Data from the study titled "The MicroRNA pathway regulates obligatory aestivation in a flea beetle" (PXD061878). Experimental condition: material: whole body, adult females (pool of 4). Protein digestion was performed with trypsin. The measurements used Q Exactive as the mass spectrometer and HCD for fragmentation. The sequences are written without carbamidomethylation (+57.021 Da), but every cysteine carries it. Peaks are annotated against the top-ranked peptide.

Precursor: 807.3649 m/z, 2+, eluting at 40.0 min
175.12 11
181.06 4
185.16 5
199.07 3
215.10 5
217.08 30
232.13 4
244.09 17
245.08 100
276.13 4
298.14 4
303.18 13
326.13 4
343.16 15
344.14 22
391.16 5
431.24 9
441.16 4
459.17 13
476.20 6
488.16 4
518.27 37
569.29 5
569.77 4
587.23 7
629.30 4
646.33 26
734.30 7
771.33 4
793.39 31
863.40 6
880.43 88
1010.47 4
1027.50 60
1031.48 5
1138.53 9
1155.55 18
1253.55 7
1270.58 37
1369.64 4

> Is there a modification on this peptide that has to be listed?
No, none to report.

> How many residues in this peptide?
Length: 13 residues.

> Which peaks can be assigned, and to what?
y1 (175.12), y2 (303.18), y3 (431.24), y4 (518.27), y5 (646.33), y6 (793.39), y7 (880.43), y8 (1027.50), y9 (1155.55), y10 (1270.58), y11 (1369.64), b2 (245.08), b3 (344.14), b4 (459.17), b5 (587.23), b6 (734.30), y5-NH3 (629.30), y7-NH3 (863.40), y8-NH3 (1010.47), y9-NH3 (1138.53), y10-NH3 (1253.55), b3-H2O (326.13), b4-H2O (441.16), a2 (217.08), int. VD (215.10), int. DQ (244.09), int. QF (276.13), int. VDQ (343.16), int. DQF (391.16)

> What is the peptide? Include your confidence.
DEVDQFSFQSQQR (prob. 0.99)

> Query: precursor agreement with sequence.
The calculated m/z is 807.3632, so the error is +2.2 ppm.

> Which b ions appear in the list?
b2, b3, b4, b5 and b6.